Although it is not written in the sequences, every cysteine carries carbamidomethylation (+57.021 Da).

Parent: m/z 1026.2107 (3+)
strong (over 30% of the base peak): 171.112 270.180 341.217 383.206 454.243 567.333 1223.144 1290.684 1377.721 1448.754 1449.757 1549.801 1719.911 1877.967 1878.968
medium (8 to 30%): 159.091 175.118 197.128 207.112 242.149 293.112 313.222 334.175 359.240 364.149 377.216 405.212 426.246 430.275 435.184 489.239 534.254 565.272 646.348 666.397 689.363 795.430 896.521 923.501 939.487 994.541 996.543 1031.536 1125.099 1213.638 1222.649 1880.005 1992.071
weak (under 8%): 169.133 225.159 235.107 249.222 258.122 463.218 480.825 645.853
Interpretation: AVVAYEPVWAIGTGLTASPAQAQEVHAAIR
ID confidence: 99%
Modified residues: none; Chemical formula: C139H218N38O41; Theoretical neutral mass: 3075.6142 Da; Explained intensity: 83%; Bonds covered: 17 of 29; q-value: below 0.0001; From protein: Triosephosphate isomerase (tpiA, Q9HV51); Protein positions: 162-191; Organism: Pseudomonas aeruginosa; Observed mass: 3075.610 Da
Marked peaks: 175.12 (y1), 359.24 (y3), 430.28 (y4), 567.33 (y5), 666.40 (y6), 923.50 (y8), 994.54 (y9), 1290.68 (y12), 645.85 (y12²⁺), 1377.72 (y13), 689.36 (y13²⁺), 1448.75 (y14), 1549.80 (y15), 1719.91 (y17), 1877.97 (y19), 939.49 (y19²⁺), 1222.65 (y24²⁺), 171.11 (b2), 270.18 (b3), 341.22 (b4), 1213.64 (y24-H2O²⁺), 313.22 (a4), 169.13 (int. PV-CO), 197.13 (int. PV), 207.11 (int. AY-CO), 235.11 (int. AY), 242.15 (int. AIG), 258.12 (int. WA), 293.11 (int. YE), 334.18 (int. VAY), 364.15 (int. AYE), 383.21 (int. PVW), 454.24 (int. PVWA), 463.22 (int. VAYE), 159.09 (W immonium), 1223.14 (y24²⁺ iso1), 1449.76 (y14 iso1), 1878.97 (y19 iso1)

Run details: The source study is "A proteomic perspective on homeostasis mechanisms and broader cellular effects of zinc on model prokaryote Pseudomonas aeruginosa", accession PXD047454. The sample material stems from Pseudomonas aeruginosa PAO1. Conditions of this sample: material: cells; medium: M9 minimal medium; time: 16 h (mid-log phase). Enzyme: trypsin. The mass spectrometer was Q Exactive.